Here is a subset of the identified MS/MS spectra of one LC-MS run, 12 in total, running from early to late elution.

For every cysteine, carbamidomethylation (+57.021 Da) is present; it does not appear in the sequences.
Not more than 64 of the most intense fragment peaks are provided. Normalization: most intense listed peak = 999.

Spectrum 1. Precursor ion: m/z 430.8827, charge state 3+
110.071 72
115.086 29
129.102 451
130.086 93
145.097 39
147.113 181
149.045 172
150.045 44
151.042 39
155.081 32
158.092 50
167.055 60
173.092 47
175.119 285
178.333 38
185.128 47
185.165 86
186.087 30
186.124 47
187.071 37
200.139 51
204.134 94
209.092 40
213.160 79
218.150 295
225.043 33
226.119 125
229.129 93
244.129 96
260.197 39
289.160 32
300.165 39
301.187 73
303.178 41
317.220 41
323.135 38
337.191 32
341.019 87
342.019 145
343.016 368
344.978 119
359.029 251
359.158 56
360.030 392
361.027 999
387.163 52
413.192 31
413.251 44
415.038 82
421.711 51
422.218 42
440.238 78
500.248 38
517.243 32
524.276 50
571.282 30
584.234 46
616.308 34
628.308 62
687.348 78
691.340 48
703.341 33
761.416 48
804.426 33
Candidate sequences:
1) NEDKLNHHQR [90%]
Mass error: +2.9 ppm; Bond coverage: 6 of 9; Organism: Homo sapiens
Labelled peaks:
110.071  Imm-H
158.092  y1-NH3
175.119  y1
303.178  y2
440.238  y3
524.276  y8^2
691.340  y5
804.426  y6

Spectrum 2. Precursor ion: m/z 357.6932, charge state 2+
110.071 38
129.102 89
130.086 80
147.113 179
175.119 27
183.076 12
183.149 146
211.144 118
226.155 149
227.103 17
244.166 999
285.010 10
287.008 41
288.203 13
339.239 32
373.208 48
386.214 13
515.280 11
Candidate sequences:
1) AQAAPEK [85%]
2) AQAAEPK [10%]
Mass error: +1.5 ppm; Bond coverage: 3 of 6; Organism: Homo sapiens
Labelled peaks (top candidate):
129.102  y1-H2O
130.086  y1-NH3
147.113  y1
183.076  b2-NH3
373.208  y3
515.280  y5

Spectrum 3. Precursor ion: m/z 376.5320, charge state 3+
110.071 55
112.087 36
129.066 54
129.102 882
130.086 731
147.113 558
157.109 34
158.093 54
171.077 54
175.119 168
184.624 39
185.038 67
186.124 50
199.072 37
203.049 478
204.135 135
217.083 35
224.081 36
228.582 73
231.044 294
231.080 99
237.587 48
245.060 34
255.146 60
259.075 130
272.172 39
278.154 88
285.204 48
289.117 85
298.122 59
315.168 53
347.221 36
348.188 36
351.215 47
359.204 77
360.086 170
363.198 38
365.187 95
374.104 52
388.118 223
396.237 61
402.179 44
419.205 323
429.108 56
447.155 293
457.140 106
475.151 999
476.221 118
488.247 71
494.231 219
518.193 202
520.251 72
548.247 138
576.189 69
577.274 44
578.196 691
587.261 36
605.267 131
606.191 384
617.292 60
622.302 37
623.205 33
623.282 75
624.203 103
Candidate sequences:
1) RKPEEESPR [90%]
Mass error: +1.0 ppm; Bond coverage: 6 of 8; Organism: Homo sapiens
Labelled peaks:
112.087  Imm-R-NH3
157.109  y1-H2O
158.093  y1-NH3
175.119  y1
255.146  y2-NH3
272.172  y2
285.204  b2
359.204  y3
488.247  y4
617.292  y5

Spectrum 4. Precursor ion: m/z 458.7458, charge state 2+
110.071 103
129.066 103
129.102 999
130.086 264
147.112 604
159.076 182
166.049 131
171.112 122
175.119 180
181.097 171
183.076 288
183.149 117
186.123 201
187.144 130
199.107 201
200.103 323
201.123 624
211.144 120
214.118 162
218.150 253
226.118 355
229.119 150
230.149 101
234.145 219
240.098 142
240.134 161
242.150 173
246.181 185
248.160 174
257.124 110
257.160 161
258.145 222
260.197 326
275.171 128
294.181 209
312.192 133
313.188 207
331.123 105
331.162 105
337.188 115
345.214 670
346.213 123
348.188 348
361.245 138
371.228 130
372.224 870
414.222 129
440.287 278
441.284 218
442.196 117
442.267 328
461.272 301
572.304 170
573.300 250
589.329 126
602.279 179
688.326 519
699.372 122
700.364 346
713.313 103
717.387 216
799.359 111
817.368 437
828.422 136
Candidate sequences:
1) AQQQLNSK [99%]
Mass error: -0.4 ppm; Bond coverage: 6 of 7; Organism: Homo sapiens
Labelled peaks:
129.102  y1-H2O
130.086  y1-NH3
147.112  y1
183.076  b2-NH3
200.103  b2
234.145  y2
331.162  y3-NH3
348.188  y3
414.222  y7-H2O^2
461.272  y4
572.304  y5-NH3
589.329  y5
699.372  y6-H2O
700.364  y6-NH3
717.387  y6
828.422  y7-NH3
Another precursor seems to contribute: VEDSNPQK, 2+, precursor 458.72. Ions: b2 229.119, y2 275.171, y3 372.224, y5 573.300, y6 688.326, y7 817.368

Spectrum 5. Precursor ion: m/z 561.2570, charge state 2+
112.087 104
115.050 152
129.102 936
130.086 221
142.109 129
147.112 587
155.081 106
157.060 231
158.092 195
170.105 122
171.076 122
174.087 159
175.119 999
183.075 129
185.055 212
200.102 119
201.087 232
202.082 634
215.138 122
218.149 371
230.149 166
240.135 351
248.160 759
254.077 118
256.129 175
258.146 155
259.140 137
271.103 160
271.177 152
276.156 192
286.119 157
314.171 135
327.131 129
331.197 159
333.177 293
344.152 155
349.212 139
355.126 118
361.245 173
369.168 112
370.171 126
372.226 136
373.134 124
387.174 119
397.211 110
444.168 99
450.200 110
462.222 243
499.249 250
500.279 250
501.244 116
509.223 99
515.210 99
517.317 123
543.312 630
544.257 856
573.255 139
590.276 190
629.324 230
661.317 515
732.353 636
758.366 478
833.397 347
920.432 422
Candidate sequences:
1) SNSTAAQEDAK [99%]
Mass error: -0.2 ppm; Bond coverage: 9 of 10; Organism: Homo sapiens
Labelled peaks:
129.102  y1-H2O
130.086  y1-NH3
147.112  y1
174.087  a2
185.055  b2-NH3
202.082  b2
218.149  y2
271.103  b3-H2O
333.177  y3
373.134  b4-NH3
444.168  b5-NH3
462.222  y4
509.223  y10-NH3^2
515.210  b6-NH3
573.255  y5-NH3
590.276  y5
661.317  y6
732.353  y7
833.397  y8
920.432  y9

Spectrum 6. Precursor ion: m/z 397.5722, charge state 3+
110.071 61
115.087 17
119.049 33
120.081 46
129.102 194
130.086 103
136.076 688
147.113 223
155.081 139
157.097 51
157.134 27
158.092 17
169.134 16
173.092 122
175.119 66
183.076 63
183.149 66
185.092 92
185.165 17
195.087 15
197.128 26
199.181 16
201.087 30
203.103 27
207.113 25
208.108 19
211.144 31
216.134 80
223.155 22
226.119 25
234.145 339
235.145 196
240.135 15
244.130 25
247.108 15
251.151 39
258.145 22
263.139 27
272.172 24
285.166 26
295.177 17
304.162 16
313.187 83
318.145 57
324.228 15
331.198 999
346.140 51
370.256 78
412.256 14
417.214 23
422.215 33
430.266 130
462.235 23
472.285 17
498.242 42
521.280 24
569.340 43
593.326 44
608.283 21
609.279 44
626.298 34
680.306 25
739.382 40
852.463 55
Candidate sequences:
1) KPILLQGHER [90%]
Mass error: +1.4 ppm; Bond coverage: 6 of 9; Organism: Homo sapiens
Labelled peaks:
110.071  Imm-H
158.092  y1-NH3
175.119  y1
304.162  y2
498.242  y4
608.283  y5-H2O
609.279  y5-NH3
626.298  y5
739.382  y6
852.463  y7

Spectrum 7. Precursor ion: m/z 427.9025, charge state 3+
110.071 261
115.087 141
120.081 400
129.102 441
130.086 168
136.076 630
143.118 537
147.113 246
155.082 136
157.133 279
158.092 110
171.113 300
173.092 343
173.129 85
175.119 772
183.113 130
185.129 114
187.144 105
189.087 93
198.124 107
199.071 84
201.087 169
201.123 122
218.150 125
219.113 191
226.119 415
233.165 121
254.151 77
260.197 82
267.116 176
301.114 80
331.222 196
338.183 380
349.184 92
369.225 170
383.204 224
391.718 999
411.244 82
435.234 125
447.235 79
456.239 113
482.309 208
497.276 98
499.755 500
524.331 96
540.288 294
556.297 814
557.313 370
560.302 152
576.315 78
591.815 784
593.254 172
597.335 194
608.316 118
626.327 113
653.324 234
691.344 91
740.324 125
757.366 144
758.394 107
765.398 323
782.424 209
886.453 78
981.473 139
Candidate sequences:
1) VALSEPQPERR [99%]
Mass error: +1.5 ppm; Bond coverage: 8 of 10; Organism: Homo sapiens
Labelled peaks:
143.118  a2
157.133  internal-AL-CO
158.092  y1-NH3
171.113  b2
173.129  internal-LS-CO
175.119  y1
183.113  internal-LS-H2O
185.129  internal-AL
198.124  internal-PQ-CO
201.123  internal-LS
226.119  internal-PQ
331.222  y2
383.204  y6-NH3^2
391.718  y6^2
447.235  y7-H2O^2
456.239  y7^2
499.755  y8^2
540.288  y4-NH3
556.297  y9^2
557.313  y4
591.815  y10^2
608.316  internal-PQPER
765.398  y6-NH3
782.424  y6
981.473  y8-NH3

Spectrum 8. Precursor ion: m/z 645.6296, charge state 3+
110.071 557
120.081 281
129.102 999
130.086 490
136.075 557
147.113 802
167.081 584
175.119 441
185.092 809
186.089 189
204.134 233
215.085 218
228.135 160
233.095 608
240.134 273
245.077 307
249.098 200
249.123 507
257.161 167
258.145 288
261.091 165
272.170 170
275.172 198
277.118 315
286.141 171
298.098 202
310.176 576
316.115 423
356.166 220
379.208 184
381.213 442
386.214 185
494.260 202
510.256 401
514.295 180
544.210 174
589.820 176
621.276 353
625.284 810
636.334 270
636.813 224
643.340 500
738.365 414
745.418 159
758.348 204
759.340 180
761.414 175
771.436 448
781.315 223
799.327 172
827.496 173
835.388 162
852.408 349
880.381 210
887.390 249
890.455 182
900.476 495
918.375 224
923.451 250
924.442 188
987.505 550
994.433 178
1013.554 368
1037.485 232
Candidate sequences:
1) EMIQHCVNANIDEAYK [99%]
Mass error: +0.4 ppm; Bond coverage: 11 of 15; Organism: Homo sapiens
Labelled peaks:
110.071  Imm-H
129.102  y1-H2O
130.086  y1-NH3
136.075  Imm-Y
147.113  y1
233.095  a2
261.091  b2
310.176  y2
316.115  internal-DEA
356.166  b3-H2O
379.208  internal-IQH
381.213  y3
510.256  y4
621.276  b5-H2O
625.284  y5
738.365  y6
781.315  b6-H2O
799.327  b6
835.388  y7-NH3
852.408  y7
880.381  b7-H2O
923.451  y8
994.433  b8-H2O
1037.485  y9

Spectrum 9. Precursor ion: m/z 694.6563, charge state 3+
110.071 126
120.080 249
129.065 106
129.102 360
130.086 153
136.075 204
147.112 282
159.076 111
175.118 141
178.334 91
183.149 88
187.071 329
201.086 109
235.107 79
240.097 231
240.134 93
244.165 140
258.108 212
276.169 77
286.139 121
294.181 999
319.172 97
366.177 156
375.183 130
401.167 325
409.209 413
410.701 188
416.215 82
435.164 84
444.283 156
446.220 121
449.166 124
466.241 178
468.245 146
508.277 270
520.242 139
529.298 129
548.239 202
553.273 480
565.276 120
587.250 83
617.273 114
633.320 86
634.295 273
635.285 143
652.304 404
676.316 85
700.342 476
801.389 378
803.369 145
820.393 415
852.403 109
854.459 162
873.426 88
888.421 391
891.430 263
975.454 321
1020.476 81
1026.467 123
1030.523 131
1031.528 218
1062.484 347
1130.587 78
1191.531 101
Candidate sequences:
1) QAHDLSPAAESSSTFSFSGR [99%]
Mass error: +1.0 ppm; Bond coverage: 14 of 19; Organism: Homo sapiens
Labelled peaks:
110.071  Imm-H
120.080  Imm-F
175.118  y1
201.086  internal-AE
235.107  internal-FS
240.134  internal-PAA
319.172  y3
366.177  b7-H2O^2
375.183  b7^2
410.701  b8^2
435.164  b4-NH3
446.220  b9^2
466.241  y4
553.273  y5
565.276  b5
634.295  b6-H2O
635.285  b6-NH3
652.304  b6
700.342  y6
801.389  y7
803.369  b8-NH3
820.393  b8
873.426  b9-H2O
888.421  y8
891.430  b9
975.454  y9
1020.476  b10
1062.484  y10
1191.531  y11

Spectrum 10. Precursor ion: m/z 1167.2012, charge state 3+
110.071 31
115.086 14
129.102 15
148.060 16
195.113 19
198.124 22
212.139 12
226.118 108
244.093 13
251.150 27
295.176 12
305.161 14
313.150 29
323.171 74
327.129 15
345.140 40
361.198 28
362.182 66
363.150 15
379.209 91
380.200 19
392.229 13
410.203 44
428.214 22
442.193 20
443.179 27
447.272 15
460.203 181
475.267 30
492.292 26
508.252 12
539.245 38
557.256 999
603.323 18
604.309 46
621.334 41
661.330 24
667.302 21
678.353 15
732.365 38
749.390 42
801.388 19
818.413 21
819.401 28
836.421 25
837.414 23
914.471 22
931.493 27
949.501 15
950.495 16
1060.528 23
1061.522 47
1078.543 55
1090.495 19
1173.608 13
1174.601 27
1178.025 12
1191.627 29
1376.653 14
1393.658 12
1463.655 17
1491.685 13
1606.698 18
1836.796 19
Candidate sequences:
1) QLHLEGASLELSDDDTESKTSDVNETQPPQSE [90%]
Mass error: +1.7 ppm; Bond coverage: 13 of 31; Organism: Homo sapiens
Labelled peaks:
110.071  Imm-H
148.060  y1
195.113  internal-PP
198.124  internal-QP-CO
226.118  internal-QP
244.093  internal-NE
251.150  internal-LH
313.150  internal-PQS
323.171  internal-QPP
345.140  y3-H2O
361.198  b3-H2O
362.182  b3-NH3
363.150  y3
379.209  b3
410.203  b8-NH3^2
442.193  y4-H2O
443.179  y4-NH3
460.203  y4
492.292  b4
539.245  y5-H2O
557.256  y5
603.323  b5-H2O
604.309  b5-NH3
621.334  b5
661.330  b6-NH3
667.302  y6-H2O
678.353  b6
732.365  b7-NH3
749.390  b7
818.413  b8-H2O
819.401  b8-NH3
836.421  b8
931.493  b9-H2O
949.501  b9
1060.528  b10-H2O
1061.522  b10-NH3
1078.543  b10
1173.608  b11-H2O
1174.601  b11-NH3
1178.025  b22-NH3^2
1191.627  b11
1376.653  b13-NH3
1463.655  b27-NH3^2
1491.685  b14-NH3
1606.698  b15-NH3
1836.796  b17-NH3

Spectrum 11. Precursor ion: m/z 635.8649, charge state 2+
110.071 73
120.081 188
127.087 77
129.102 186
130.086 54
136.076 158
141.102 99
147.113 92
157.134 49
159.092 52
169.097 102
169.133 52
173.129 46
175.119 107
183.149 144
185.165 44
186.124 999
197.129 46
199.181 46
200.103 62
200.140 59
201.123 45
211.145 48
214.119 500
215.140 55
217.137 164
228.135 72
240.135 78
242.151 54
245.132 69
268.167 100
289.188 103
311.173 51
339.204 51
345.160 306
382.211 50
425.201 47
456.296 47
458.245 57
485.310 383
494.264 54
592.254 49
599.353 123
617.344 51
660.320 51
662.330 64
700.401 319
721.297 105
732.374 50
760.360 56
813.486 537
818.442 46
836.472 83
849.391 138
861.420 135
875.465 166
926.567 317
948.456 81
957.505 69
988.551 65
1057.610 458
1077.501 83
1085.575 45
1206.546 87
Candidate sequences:
1) NVMILTNPVAAK [99%]
Mass error: +3.0 ppm; Bond coverage: 8 of 11; Organism: Homo sapiens
Labelled peaks:
129.102  y1-H2O
130.086  y1-NH3
147.113  y1
169.133  internal-PV-CO
186.124  a2
197.129  internal-PV
200.140  y2-H2O
201.123  y2-NH3
214.119  b2
215.140  internal-LT
217.137  internal-MI-CO
242.151  internal-VAA
245.132  internal-MI
268.167  internal-PVA
289.188  y3
311.173  internal-NPV
339.204  internal-PVAA
345.160  b3
382.211  internal-NPVA
458.245  b4
485.310  y5
599.353  y6
700.401  y7
813.486  y8
926.567  y9
1057.610  y10

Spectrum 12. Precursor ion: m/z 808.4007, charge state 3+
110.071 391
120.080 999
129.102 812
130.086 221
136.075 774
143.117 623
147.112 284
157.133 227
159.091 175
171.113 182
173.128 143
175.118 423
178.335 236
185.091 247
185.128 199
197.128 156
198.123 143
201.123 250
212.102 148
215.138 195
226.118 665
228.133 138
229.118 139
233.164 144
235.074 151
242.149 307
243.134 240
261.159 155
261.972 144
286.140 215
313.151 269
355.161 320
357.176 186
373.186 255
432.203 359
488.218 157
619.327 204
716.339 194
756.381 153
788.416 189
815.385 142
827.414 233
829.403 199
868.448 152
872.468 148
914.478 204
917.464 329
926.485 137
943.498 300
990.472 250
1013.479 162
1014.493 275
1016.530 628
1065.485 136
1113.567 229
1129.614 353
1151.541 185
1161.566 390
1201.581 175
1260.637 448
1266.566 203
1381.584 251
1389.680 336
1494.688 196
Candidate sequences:
1) TTQIPQFLLDDCFKNGIPCR [90%]
Mass error: +1.2 ppm; Bond coverage: 8 of 19; Organism: Homo sapiens
Labelled peaks:
120.080  Imm-F
175.118  y1
185.091  b2-H2O
313.151  b3-H2O
373.186  internal-PQF
432.203  y3
827.414  y7-NH3
990.472  y16^2
1151.541  y9
1161.566  y19^2
1266.566  y10
1381.584  y11
1494.688  y12

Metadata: Sample origin: Homo sapiens. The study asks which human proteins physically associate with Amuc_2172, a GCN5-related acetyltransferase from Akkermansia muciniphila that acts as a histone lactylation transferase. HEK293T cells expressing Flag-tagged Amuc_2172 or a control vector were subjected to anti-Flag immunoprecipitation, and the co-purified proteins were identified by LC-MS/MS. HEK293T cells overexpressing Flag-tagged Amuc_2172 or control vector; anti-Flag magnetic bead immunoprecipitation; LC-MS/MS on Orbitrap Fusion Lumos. Recorded for this sample: strain: HEK293T; material: cells; genotype: control vector; treatment: control (empty vector); extract: anti-Flag immunoprecipitation. The enzyme used for digestion was trypsin. The mass spectrometer used was Orbitrap Fusion Lumos, with HCD as the fragmentation method.